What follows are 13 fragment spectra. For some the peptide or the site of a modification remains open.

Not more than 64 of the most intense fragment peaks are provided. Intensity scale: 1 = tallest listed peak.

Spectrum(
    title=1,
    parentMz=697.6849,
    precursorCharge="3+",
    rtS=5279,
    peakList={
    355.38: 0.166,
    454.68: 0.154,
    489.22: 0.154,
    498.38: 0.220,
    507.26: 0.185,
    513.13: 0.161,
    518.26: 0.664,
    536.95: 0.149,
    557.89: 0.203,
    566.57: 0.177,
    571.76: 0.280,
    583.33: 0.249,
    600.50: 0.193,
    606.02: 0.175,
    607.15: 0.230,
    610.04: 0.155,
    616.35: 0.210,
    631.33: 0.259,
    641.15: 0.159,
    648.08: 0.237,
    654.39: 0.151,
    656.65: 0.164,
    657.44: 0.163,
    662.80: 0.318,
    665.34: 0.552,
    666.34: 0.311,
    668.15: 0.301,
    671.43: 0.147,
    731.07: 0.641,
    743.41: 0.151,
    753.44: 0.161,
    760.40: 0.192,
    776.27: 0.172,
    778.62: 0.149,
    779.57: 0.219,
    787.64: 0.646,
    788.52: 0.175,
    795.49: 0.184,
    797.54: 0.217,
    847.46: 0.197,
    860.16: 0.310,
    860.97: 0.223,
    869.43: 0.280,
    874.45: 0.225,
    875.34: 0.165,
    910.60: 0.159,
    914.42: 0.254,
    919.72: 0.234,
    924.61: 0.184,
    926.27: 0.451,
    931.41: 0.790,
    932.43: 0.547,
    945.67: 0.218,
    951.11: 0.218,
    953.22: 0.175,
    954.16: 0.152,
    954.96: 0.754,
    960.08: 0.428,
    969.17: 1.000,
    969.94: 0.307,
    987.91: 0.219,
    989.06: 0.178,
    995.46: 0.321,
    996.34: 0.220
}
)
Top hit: R(+10)LEASETESFGNEIYTVK(+8) (prob. 99%)
Formula: C78[13C]12H141N17[15N]6O33
Bonds covered: 8 of 17
Protein's organism: Homo sapiens
Order not shown by the fragments: R1-E8, Y15-V17
Peak annotations: b17²⁺ (969.17); y8 (931.41); y4 (518.26); b14²⁺ (787.64); b13²⁺ (731.07); y8 isotope (932.43); b8 (926.27); b17-H2O²⁺ (960.08); y5 (631.33); y8-NH3 (914.42); y10²⁺ (583.33); y7 (874.45); y6 (760.40); b9²⁺ (507.26)

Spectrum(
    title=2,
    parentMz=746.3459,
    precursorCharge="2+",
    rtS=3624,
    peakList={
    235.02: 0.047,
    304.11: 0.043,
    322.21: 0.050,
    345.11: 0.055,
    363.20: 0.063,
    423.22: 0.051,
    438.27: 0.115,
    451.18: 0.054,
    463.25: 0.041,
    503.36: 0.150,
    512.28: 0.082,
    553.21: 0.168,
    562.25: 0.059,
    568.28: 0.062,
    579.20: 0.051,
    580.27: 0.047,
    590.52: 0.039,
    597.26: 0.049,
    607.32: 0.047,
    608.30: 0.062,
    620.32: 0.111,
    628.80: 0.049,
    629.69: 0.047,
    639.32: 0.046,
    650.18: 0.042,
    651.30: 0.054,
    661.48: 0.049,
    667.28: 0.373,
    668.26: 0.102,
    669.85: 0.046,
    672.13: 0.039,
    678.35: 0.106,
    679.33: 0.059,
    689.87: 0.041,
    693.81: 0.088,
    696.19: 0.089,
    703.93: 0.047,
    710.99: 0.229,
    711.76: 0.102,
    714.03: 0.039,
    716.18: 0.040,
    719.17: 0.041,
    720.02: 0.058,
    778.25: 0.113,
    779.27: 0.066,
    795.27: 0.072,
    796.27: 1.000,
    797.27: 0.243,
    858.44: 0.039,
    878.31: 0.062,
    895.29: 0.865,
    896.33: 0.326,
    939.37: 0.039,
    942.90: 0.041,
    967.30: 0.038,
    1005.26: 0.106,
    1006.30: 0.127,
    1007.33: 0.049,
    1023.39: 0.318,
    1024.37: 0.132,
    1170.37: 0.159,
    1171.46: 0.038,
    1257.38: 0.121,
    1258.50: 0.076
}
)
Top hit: YASFQVENDQER(+6) (prob. 99%)
Formula: C57[13C]6H92N18O24
Bonds covered: 8 of 11
Protein's organism: Homo sapiens
Order not shown by the fragments: Y1-A2, Q10-R12
Peak annotations: y6 (796.27); y7 (895.29); y5 (667.28); y7 isotope (896.33); y8 (1023.39); y6 isotope (797.27); y4 (553.21); y9 (1170.37); y8-H2O²⁺ (503.36); y8 isotope (1024.37); y8-NH3 (1006.30); y10 (1257.38); y3 (438.27); y6-H2O (778.25); y10-H2O²⁺ (620.32); y8-H2O (1005.26); b6-H2O (678.35); y5 isotope (668.26); b6 (696.19); y8²⁺ (512.28); y10 isotope (1258.50); y7-NH3 (878.31); b4-H2O (451.18); b5-H2O (579.20); b3 (322.21); y8-NH3 isotope (1007.33); b5 (597.26); b2 (235.02); b3-H2O (304.11); y5-NH3 (650.18); b8 (939.37); y9 isotope (1171.46)

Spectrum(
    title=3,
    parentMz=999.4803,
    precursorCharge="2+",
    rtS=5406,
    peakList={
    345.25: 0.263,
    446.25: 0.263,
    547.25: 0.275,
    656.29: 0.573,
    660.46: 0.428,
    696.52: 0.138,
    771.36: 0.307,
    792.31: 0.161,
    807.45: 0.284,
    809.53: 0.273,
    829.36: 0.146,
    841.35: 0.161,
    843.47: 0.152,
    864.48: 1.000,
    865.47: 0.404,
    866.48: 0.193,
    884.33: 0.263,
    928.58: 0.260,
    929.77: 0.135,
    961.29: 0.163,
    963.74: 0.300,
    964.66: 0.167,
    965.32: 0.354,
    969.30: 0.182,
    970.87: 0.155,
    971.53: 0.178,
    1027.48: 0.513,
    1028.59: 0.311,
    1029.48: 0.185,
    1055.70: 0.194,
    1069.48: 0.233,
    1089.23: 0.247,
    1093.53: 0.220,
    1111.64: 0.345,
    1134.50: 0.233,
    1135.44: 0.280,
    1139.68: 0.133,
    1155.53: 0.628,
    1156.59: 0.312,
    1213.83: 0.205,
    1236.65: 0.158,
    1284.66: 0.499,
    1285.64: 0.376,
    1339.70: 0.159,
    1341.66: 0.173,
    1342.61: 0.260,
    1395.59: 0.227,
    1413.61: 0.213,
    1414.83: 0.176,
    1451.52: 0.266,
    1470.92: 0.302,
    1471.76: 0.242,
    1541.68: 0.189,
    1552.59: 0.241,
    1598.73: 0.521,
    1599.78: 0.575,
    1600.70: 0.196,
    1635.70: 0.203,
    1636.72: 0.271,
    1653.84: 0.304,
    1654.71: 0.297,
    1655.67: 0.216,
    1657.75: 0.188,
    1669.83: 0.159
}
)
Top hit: AAE(cam)AGGAEEQYGFLTTPTK (prob. 65%); else AAEAGGAE(cam)EQYGFLTTPTK (prob. 5%); else anything else (prob. 30%)
These differ only in where the modification sits.
Peak annotations for the first candidate: y8 (864.48); y10 (1155.53); y15 isotope (1599.78); y15 (1598.73); y9 (1027.48); y11 (1284.66); y6 (660.46); y8 isotope (865.47); y11 isotope (1285.64); y10 isotope (1156.59); y9 isotope (1028.59); y14²⁺ (771.36); b16 (1653.84); b16 isotope (1654.71); y7 (807.45); y5 (547.25); b16-NH3 (1636.72); b14 (1451.52); y3 (345.25); y4 (446.25); y17²⁺ (928.58); b15 (1552.59); b11 (1134.50); y12 (1413.61); b16-H2O (1635.70); y14 (1541.68); y16 (1669.83); b9 (843.47)

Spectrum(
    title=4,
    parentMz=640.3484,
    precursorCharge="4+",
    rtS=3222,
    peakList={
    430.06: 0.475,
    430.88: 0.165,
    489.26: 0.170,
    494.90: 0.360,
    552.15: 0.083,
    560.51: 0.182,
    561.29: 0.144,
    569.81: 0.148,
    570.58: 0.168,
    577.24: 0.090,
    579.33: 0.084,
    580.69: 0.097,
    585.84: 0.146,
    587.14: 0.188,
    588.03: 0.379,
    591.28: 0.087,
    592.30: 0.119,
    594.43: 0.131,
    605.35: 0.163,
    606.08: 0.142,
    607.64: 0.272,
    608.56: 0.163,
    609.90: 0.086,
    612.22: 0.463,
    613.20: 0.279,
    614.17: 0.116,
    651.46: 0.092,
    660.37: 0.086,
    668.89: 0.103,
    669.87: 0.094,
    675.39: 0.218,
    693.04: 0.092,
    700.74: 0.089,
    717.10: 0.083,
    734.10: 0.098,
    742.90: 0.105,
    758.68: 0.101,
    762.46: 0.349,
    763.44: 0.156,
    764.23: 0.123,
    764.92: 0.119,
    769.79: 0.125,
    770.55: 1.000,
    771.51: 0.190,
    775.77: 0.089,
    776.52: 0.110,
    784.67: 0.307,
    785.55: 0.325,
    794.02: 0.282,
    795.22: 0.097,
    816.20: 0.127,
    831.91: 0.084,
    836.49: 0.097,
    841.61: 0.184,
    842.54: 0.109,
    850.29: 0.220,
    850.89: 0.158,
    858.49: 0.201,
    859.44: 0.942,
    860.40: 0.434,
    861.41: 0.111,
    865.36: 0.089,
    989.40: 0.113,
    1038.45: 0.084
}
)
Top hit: IK(+8)GDAVGR(+10)VDEEPTTLPSGEAK(+8)PR(+10) (prob. 99%)
Formula: C83[13C]24H180N20[15N]12O38
Bonds covered: 8 of 23
Protein's organism: Homo sapiens
Order not shown by the fragments: I1-K2, G3-V6, G7-P13, G19-E20, A21-R24
Peak annotations: y22³⁺ (770.55); y8 (859.44); y8 isotope (860.40); y11²⁺ (588.03); y7 (762.46); b15²⁺ (794.02); y6 (675.39); y4 (489.26); y7 isotope (763.44); b6 (592.30); b13²⁺ (693.04)

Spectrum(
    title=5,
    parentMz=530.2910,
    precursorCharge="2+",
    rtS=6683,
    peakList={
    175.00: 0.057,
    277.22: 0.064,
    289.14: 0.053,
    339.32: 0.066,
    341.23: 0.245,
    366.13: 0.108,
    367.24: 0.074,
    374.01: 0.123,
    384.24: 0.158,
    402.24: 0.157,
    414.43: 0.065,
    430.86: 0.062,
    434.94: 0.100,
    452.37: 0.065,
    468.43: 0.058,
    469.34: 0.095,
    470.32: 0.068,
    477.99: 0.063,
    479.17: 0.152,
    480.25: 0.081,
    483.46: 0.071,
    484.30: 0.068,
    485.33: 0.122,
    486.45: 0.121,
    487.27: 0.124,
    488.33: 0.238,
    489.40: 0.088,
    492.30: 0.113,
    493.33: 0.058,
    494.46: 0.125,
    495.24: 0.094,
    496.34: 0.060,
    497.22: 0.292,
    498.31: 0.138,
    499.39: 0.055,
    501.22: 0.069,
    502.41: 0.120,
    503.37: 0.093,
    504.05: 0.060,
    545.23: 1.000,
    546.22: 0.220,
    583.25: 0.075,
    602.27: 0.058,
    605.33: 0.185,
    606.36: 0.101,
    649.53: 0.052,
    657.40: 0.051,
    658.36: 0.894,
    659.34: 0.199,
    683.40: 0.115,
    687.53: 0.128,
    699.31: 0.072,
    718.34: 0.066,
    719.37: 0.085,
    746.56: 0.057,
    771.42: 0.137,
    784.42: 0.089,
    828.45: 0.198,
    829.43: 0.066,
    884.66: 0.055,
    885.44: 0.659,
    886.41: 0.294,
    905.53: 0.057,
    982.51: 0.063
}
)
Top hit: SSGGLLGFWK(+8) (prob. 99%)
Formula: C44[13C]6H74N10[15N]2O13
Bonds covered: 8 of 9
Protein's organism: Homo sapiens
Order not shown by the fragments: none
Peak annotations: y4 (545.23); y5 (658.36); y8 (885.44); y8 isotope (886.41); b6-H2O (497.22); y2 (341.23); y3 (488.33); y4 isotope (546.22); y5 isotope (659.34); y7 (828.45); b5-H2O (384.24); b5 (402.24); y6 (771.42); y3 isotope (489.40); b8 (719.37); y7 isotope (829.43); b2 (175.00); b9 (905.53); b4 (289.14)

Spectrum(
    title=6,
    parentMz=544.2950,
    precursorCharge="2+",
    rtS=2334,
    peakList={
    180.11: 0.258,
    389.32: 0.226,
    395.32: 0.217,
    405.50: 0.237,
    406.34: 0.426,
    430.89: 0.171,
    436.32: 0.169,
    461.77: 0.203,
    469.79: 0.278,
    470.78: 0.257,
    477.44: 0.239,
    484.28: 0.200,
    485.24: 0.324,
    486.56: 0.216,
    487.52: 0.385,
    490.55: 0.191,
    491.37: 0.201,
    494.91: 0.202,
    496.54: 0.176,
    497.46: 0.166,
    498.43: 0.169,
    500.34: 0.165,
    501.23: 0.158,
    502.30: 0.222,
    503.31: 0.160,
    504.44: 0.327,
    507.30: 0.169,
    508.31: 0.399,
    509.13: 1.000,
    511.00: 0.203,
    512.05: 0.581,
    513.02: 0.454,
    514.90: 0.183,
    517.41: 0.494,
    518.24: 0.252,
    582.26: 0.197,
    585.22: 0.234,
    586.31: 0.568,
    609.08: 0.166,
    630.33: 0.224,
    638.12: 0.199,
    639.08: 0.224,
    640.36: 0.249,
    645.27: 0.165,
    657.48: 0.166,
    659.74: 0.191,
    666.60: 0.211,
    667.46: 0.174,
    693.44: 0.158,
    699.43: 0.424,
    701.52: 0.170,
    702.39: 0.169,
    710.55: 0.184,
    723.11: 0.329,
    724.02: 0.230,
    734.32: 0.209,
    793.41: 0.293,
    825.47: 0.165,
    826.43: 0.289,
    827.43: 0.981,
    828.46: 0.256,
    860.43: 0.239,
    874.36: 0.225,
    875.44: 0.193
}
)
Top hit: LM(ox)QLTNVSR(+10) (prob. 99%)
Formula: C38[13C]6H80N10[15N]4O15S
Bonds covered: 4 of 8
Protein's organism: Homo sapiens
Order not shown by the fragments: L1-M2, N6-R9
Peak annotations: y7 (827.43); y5 (586.31); y6 (699.43); y4 (485.24); y7 isotope (828.46); b5-H2O (585.22); b3 (389.32); b4 (502.30); b4-H2O (484.28)

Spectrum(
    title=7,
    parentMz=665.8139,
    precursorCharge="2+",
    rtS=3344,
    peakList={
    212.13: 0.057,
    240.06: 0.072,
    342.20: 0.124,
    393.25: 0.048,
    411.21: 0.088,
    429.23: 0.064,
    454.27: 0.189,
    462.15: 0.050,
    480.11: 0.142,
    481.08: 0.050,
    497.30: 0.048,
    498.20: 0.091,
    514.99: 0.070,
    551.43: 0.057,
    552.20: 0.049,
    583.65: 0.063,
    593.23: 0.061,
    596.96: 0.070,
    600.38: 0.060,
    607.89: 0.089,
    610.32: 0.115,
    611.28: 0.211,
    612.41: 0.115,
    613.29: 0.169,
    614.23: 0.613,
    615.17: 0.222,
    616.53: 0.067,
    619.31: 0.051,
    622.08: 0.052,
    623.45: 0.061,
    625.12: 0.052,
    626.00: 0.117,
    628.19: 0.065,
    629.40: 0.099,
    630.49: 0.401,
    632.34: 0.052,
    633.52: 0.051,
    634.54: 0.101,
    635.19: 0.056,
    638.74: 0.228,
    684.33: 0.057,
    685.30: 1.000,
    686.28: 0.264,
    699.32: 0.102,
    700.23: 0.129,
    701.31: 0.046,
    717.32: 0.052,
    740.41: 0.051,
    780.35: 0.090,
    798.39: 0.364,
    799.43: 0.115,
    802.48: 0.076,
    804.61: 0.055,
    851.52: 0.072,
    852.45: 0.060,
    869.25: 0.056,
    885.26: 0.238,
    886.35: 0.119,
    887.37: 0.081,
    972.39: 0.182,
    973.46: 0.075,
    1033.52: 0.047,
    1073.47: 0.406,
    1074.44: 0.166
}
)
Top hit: QETSSLAC(cam)C(cam)LR(+6) (prob. 99%)
Formula: C45[13C]6H89N17O20S2
Bonds covered: 7 of 10
Protein's organism: Homo sapiens
Order not shown by the fragments: Q1-E2, C9-R11
Peak annotations: y5 (685.30); y4 (614.23); y9 (1073.47); y6 (798.39); y5 isotope (686.28); y7 (885.26); y4 isotope (615.17); y3 (454.27); y8 (972.39); y9 isotope (1074.44); b7-NH3 (700.23); b3-NH3 (342.20); y7 isotope (886.35); y6 isotope (799.43); b7-H2O (699.32); y6-H2O (780.35); y8 isotope (973.46); b2-H2O (240.06); b6-H2O (628.19); b4-NH3 (429.23); b7 (717.32); b7-NH3 isotope (701.31)

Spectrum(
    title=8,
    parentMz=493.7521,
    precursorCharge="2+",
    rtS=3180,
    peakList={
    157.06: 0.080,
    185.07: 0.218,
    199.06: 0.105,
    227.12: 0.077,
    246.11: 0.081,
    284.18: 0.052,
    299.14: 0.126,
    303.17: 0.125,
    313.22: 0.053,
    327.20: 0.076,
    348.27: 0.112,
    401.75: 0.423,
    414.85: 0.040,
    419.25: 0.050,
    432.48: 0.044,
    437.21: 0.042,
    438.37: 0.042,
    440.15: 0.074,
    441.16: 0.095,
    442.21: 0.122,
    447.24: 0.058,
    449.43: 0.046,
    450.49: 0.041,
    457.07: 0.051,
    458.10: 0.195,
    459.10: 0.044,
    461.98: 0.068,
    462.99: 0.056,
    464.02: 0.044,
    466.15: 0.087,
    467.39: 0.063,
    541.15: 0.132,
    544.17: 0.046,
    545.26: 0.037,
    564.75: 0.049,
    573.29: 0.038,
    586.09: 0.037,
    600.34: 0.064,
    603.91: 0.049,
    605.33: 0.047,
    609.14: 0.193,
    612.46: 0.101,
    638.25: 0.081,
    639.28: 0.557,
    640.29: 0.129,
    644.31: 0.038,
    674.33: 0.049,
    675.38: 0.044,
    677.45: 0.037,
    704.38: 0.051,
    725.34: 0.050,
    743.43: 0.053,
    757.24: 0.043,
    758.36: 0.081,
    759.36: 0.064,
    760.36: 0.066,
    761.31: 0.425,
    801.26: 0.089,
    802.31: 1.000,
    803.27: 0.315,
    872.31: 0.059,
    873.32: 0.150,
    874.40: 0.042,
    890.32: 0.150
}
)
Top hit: LAYYYQR(+10) (prob. 98%)
Formula: C41[13C]6H65N7[15N]4O12
Bonds covered: 4 of 6
Protein's organism: Homo sapiens
Order not shown by the fragments: Q6-R7
Peak annotations: y5 (802.31); y4 (639.28); y5²⁺ (401.75); y5 isotope (803.27); y1 or b2 (185.07); y3-H2O (458.10); y6 (873.32); y4 isotope (640.29); b3 (348.27); a2 (157.06); y2 (313.22); b5 (674.33); y6 isotope (874.40); y6²⁺ (437.21)

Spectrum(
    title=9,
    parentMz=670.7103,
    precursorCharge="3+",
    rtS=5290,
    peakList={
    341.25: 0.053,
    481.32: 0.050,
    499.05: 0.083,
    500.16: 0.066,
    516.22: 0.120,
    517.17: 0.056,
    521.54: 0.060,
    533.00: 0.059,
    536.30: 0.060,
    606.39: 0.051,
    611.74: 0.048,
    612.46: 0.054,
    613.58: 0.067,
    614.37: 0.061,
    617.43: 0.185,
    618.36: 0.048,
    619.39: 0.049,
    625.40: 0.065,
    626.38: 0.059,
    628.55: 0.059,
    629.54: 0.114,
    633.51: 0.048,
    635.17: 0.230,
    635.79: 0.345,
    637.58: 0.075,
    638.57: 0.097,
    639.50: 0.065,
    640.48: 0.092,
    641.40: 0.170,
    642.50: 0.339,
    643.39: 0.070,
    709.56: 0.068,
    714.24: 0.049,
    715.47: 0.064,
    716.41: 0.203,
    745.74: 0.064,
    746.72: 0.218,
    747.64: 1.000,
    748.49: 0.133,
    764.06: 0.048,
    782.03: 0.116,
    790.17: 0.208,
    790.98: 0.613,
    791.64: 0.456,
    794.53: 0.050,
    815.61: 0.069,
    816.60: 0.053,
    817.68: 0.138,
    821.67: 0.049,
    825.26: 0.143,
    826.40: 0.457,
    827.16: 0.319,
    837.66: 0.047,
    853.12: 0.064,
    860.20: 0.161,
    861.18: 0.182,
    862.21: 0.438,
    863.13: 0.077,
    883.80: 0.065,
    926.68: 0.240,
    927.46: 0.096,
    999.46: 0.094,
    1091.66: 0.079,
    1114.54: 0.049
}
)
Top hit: ASEAASPLPDSPGDK(+8)LVIVK(+8) (prob. 99%)
Formula: C76[13C]12H148N18[15N]4O30
Bonds covered: 9 of 19
Protein's organism: Homo sapiens
Order not shown by the fragments: A1-S2, P7-L8, P9-D10, S11-D14, L16-K20
Peak annotations: y14²⁺ (747.64); y15²⁺ (790.98); y16²⁺ (826.40); y17²⁺ (862.21); y12²⁺ (642.50); y18²⁺ (926.68); b15²⁺ (716.41); y16-H2O²⁺ (817.68); y15-H2O²⁺ (782.03); y14³⁺ or b6-H2O (499.05); y6 (715.47); y10²⁺ (536.30)

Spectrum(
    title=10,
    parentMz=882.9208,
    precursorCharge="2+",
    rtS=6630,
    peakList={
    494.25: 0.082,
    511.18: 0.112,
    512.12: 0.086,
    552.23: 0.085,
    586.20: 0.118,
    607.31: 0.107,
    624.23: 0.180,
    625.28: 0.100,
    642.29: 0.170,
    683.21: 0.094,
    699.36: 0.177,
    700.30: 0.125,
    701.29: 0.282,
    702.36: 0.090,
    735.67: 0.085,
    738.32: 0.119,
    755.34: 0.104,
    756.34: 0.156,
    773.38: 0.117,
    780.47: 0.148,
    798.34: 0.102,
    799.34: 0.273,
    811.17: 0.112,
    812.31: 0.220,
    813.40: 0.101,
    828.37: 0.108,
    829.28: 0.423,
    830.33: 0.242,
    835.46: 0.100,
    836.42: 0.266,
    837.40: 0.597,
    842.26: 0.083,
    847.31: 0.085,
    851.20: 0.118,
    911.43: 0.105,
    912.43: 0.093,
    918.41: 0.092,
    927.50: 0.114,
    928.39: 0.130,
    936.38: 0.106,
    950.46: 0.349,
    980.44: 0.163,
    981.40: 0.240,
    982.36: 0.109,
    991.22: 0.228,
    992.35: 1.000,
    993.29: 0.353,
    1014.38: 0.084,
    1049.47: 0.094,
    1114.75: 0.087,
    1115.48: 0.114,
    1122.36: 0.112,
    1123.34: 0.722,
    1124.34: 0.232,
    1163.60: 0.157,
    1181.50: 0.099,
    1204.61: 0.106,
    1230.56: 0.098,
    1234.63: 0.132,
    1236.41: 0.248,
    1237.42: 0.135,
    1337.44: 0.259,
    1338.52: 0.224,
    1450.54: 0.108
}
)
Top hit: SNILTLMYQC(cam)M(ox)QDK(+4) (prob. 99%)
Formula: C73H117[2H]4N19O25S3
Bonds covered: 7 of 13
Protein's organism: Homo sapiens
Order not shown by the fragments: S1-I3, C10-K14
Peak annotations: y7 (992.35); y8 (1123.34); y6 (829.28); y7 isotope (993.29); y5 (701.29); y10 (1337.44); y9 (1236.41); y6 isotope (830.33); y8 isotope (1124.34); y10 isotope (1338.52); b6-H2O (624.23); b6 (642.29); b7-NH3 (756.34); y9 isotope (1237.42); b7 (773.38); b5-H2O (511.18); y11 (1450.54); b8 (936.38); b7-H2O (755.34); y5-H2O (683.21); b8-H2O (918.41); y5 isotope (702.36)

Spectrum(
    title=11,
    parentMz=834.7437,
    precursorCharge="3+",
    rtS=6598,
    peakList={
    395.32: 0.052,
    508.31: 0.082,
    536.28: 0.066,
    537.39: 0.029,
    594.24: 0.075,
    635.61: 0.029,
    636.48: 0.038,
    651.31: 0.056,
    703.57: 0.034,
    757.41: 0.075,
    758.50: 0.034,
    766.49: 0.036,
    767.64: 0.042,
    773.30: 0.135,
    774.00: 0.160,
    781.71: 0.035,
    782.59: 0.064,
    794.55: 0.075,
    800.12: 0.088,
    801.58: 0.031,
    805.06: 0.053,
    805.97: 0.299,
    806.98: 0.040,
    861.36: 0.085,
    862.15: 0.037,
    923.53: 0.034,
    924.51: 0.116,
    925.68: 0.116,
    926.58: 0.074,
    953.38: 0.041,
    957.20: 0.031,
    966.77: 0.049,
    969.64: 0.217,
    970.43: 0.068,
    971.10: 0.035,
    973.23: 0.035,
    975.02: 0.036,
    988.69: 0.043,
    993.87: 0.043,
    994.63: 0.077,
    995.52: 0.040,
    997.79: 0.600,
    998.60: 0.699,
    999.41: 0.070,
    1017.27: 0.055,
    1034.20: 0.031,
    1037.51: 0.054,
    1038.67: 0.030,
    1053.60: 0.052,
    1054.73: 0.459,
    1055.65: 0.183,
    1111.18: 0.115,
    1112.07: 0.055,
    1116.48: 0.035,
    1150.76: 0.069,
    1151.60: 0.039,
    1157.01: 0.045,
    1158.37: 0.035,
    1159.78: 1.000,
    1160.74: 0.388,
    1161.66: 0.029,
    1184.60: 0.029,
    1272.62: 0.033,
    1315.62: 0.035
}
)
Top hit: SPPLIGSESAYESFLSADDK(+8)ASGR(+10) (prob. 99%)
Formula: C95[13C]12H166N22[15N]6O40
Bonds covered: 14 of 23
Protein's organism: Homo sapiens
Order not shown by the fragments: S7-E8, S9-A10, Y11-E12, S16-A17, K20-R24
Peak annotations: y22²⁺ or b23²⁺ (1159.78); y19²⁺ (997.79); y20²⁺ (1054.73); y23³⁺ (805.97); y18²⁺ (969.64); y14-H2O²⁺ or y22³⁺ (773.30); y9 (924.51); y21²⁺ (1111.18); y23-H2O³⁺ or y23-NH3³⁺ (800.12); y16²⁺ (861.36); b5 (508.31); y5 (536.28); y14²⁺ (782.59); y6 (651.31); y10 (1037.51); b4 (395.32); y12²⁺ (636.48); y7 (766.49); y10 isotope (1038.67); y5 isotope (537.39); y11 (1184.60)

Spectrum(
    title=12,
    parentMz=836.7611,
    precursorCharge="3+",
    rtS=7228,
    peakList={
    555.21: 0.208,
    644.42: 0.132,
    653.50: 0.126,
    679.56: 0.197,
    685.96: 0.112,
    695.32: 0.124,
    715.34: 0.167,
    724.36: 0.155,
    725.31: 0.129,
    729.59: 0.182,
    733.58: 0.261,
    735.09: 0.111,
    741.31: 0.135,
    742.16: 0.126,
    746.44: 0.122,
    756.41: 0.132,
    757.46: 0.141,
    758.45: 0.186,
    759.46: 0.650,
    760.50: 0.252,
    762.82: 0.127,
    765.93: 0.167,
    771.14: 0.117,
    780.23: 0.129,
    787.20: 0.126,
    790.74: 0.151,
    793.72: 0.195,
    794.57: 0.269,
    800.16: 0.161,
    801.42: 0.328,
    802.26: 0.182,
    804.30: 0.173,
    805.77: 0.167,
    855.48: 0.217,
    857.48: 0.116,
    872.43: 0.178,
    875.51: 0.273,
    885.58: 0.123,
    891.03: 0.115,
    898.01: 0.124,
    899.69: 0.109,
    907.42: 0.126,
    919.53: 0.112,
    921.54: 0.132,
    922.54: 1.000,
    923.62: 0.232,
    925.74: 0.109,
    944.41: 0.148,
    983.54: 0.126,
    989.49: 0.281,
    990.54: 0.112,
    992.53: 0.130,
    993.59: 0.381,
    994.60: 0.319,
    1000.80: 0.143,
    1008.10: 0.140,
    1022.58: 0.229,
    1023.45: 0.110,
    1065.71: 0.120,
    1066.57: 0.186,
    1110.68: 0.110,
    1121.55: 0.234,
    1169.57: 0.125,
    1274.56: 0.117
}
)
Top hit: EEENASVIDSAELQAYPALVVEK(+4) (prob. 90%)
Formula: C109H170[2H]4N26O41
Bonds covered: 7 of 22
Protein's organism: Homo sapiens
Order not shown by the fragments: E1-I8, D9-E12, P17-V20, V21-K23
Peak annotations: y8 (922.54); y7 (759.46); y9 (993.59); y16²⁺ or b16²⁺ (875.51); y7 isotope (760.50); y10 (1121.55); y8 isotope (923.62); b5-H2O (555.21); b14²⁺ (758.45); b8 (872.43); b7-H2O (741.31); y6-H2O (644.42); b20²⁺ (1065.71); b12 (1274.56)

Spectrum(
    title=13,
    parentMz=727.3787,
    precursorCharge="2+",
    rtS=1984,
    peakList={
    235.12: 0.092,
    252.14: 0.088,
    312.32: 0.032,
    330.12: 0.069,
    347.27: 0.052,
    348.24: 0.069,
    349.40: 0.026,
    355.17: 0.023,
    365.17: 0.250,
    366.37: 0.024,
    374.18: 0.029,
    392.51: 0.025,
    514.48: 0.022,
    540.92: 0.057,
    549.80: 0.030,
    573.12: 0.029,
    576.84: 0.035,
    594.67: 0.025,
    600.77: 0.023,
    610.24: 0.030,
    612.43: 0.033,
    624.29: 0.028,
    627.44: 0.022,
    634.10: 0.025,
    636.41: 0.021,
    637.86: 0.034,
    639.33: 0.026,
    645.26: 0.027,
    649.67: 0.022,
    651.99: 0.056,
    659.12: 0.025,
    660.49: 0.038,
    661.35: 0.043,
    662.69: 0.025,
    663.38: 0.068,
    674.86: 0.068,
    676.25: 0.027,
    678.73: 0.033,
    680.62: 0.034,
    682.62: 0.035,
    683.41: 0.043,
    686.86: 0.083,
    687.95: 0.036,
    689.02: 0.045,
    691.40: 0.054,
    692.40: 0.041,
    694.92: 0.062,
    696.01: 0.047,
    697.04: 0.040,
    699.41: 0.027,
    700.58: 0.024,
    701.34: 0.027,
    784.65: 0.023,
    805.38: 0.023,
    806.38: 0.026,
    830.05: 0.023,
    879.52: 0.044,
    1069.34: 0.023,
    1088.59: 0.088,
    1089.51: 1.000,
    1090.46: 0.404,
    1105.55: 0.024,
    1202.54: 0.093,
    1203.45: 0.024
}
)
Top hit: NHIPITEQGDAPR(+6) (prob. 99%)
Formula: C55[13C]6H98N20O21
Bonds covered: 4 of 12
Protein's organism: Homo sapiens
Order not shown by the fragments: N1-H2, P4-E7, Q8-D10, A11-R13
Peak annotations: y10 (1089.51); y10 isotope (1090.46); b3 (365.17); y11 (1202.54); b2-NH3 (235.12); b10-NH3 (1088.59); b2 (252.14); b3-NH3 (348.24); y11 isotope (1203.45); b3 isotope (366.37); b10 (1105.55); b7 (805.38)

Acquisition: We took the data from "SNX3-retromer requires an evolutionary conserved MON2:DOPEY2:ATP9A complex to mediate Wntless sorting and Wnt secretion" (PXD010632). This one is from Homo sapiens. Sample conditions: strain: RPE-1; material: cell lysate; extract: GFP nanotrap immunoprecipitation; silac channels: GFP (light), GFP-SNX3 (medium), GFP-SNX12 (heavy). Enzyme used for proteolysis: trypsin. Peptides were fragmented with CID and the spectra were recorded on LTQ Orbitrap Velos. Fragment masses are of low resolution, good to about 0.5 m/z.